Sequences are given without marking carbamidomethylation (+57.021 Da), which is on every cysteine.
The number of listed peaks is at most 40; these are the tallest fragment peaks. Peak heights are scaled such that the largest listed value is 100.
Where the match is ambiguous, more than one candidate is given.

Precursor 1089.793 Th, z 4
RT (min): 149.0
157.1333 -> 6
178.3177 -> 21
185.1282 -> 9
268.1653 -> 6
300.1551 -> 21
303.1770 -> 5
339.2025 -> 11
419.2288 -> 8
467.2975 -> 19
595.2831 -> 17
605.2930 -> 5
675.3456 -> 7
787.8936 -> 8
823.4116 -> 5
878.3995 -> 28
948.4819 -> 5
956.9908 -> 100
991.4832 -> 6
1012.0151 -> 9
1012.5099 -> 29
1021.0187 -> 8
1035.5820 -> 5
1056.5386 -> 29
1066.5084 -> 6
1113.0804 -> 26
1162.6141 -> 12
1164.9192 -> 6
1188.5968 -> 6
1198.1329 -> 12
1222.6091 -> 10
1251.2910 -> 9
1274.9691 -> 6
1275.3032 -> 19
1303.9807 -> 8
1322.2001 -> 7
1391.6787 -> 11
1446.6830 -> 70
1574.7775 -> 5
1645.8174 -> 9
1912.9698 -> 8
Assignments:
- y2 +QR, 303.1770
- y4 +YE, 595.2831
- y7 +PAD, 878.3995
- y8 +L, 991.4832
- y12, 1446.6830
- y13 +K, 1574.7775
- y13^2, 787.8936
- y14 +A, 1645.8174
- y14^2, 823.4116
- y17 +PGI, 1912.9698
- y17^2, 956.9908
- y18^2 +Q, 1021.0187
- y19^2 +A, 1056.5386
- y20^2 +L, 1113.0804
- y21^2 +V, 1162.6141
- y22^2 +A, 1198.1329
- y31^3, 1164.9192
- y32^3 +A, 1188.5968
- y34^3 +ST, 1251.2910
- y35^3 +A, 1274.9691
- y36^3 +S, 1303.9807
- b2 +LA, 185.1282
- b3 +D, 300.1551
- b6 +FSA, 605.2930
- b27^2, 1391.6787
- y17-17^2, 948.4819
- y18-18^2, 1012.0151
- y18-17^2, 1012.5099
- a2, 157.1333
- int(PGI), 268.1653
- int(PGIA), 339.2025
- int(PGIAK), 467.2975
- y35^3 isotope, 1275.3032
Best hit: LADFSASTAAMDLYKDNFAVLAQPGIAKPQTELPADYEQR
Posterior probability: 99%
Runners-up: none
Elemental formula: C194H299N49O63S
Calculated monoisotopic mass: 4355.1420 Da
Explained intensity: 89%

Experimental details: Experimental condition: organism: Homo sapiens; method: Orbitrap Fusion Lumos, trypsin digest, EThcD. The proteins had been digested by trypsin. Note that fragmentation was by HCD.